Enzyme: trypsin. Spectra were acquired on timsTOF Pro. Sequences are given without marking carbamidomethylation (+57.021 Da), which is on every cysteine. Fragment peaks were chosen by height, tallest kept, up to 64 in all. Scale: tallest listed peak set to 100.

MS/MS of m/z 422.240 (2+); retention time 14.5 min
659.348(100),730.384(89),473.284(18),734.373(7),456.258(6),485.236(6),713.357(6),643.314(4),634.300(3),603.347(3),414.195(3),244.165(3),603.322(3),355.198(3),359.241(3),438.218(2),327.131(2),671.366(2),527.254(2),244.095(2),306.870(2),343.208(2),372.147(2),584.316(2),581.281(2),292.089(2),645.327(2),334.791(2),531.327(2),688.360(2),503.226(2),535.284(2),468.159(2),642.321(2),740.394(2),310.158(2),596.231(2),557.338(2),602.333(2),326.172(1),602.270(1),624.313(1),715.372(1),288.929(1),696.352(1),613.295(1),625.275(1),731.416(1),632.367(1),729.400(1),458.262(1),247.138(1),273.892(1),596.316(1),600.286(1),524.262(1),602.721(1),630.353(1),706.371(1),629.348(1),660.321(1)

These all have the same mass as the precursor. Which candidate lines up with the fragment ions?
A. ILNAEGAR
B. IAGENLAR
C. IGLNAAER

B (IAGENLAR). Matched b and y ions: 1 for A, 6 for B and 1 for C.

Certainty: confident
Fragment ions: internal EN 244.095, y(3) 359.241, y(4)-NH3 456.258, y(4) 473.284, b(5) 485.236, y(5)-H2O 584.316, y(5) 602.333, y(6)-NH3 642.321, y(6) 659.348, y(7)-NH3 713.357, y(7) 730.384